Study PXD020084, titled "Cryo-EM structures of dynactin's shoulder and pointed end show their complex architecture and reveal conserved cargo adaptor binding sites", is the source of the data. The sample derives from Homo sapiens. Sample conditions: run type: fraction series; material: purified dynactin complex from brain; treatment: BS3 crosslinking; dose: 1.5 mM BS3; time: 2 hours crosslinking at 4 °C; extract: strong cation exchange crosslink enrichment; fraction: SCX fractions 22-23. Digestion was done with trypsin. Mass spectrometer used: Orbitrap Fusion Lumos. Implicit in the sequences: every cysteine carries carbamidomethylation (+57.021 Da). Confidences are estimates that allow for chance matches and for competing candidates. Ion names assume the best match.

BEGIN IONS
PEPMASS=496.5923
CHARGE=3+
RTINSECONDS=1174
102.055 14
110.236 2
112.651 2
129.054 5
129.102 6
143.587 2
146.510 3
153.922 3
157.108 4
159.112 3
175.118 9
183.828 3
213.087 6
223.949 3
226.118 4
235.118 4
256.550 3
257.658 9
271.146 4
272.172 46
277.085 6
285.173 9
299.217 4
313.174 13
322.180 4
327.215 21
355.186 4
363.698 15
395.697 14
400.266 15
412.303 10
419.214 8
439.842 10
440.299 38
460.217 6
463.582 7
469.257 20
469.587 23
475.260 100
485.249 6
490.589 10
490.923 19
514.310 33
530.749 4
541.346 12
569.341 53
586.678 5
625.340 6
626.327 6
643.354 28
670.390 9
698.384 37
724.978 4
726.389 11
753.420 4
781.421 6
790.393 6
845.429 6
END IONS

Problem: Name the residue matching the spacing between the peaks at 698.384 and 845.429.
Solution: The difference is 147.045, which corresponds to methionine (M) with oxidation, residue mass 147.035.

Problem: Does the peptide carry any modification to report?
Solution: Yes, this peptide has oxidation on M7.

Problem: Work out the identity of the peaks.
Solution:
102.055  imm E
157.108  y1-H2O
175.118  y1
257.658  y4^2+
272.172  y2
277.085  EM(ox) internal
285.173  b5^2+
299.217  a3
313.174  y5-H2O^2+
322.180  y5^2+
327.215  b3
363.698  y6-CH4SO^2+
395.697  y6^2+
400.266  y3
412.303  a4
440.299  b4
460.217  y7^2+
475.260  precursor-CH4SO^3+
490.589  precursor-H2O^3+
490.923  precursor-NH3^3+
514.310  y4
541.346  a5
569.341  b5
625.340  y5-H2O
626.327  y5-NH3
643.354  y5
670.390  a6
698.384  b6
726.389  y6-CH4SO
781.421  b7-CH4SO
790.393  y6
845.429  b7

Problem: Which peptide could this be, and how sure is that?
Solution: RVALEEM(ox)ENKPR
How sure: almost certain
Close rivals: none close

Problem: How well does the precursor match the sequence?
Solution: Expected m/z 496.5927; deviation -0.8 ppm.